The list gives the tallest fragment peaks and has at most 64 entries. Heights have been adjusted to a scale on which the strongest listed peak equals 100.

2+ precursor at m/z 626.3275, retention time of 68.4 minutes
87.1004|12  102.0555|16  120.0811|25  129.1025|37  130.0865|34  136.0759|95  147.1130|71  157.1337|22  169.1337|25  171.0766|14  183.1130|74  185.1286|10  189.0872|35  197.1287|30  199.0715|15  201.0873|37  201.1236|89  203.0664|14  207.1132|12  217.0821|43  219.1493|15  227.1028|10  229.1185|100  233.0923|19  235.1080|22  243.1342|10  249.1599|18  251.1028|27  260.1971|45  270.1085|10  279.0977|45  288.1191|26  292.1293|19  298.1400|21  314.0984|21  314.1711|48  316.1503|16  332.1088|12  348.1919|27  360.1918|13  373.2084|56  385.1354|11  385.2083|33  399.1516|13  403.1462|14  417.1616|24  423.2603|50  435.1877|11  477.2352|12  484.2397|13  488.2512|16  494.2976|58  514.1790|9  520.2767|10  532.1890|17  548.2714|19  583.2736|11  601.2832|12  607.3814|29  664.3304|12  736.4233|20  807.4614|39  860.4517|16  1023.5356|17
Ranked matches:
1) LDSEAEIAYIK [0.99]
Theoretical neutral mass: 1250.6394 Da
Precursor mass error: +0.8 ppm
Matched intensity: 55%
Bond coverage: 9 of 10
Protein's organism: Staphylococcus aureus
Matched peaks: y(1) 147.1130, y(2) 260.1971, y(3) 423.2603, y(4) 494.2976, y(5) 607.3814, y(6) 736.4233, y(7) 807.4614, y(9) 1023.5356, b(2) 229.1185, b(3) 316.1503, y(1)-H2O 129.1025, y(1)-NH3 130.0865, b(3)-H2O 298.1400, a(2) 201.1236, internal SEA-H2O 270.1085, internal SEA 288.1191, internal DSE-H2O 314.0984, internal AEI 314.1711, internal DSE 332.1088, internal IAY 348.1919, internal AEIA 385.2083, internal DSEA 403.1462, internal SEAE 417.1616, internal EIAY 477.2352, immonium E 102.0555, immonium Y 136.0759

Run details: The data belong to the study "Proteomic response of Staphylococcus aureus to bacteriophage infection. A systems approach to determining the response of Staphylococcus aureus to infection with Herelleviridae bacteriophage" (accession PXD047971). Material from Staphylococcus aureus was analysed. Sample conditions: strain: SA191REV (sequence type 239); material: cells; medium: LB. Protease: trypsin. The instrument in this experiment was Q Exactive HF.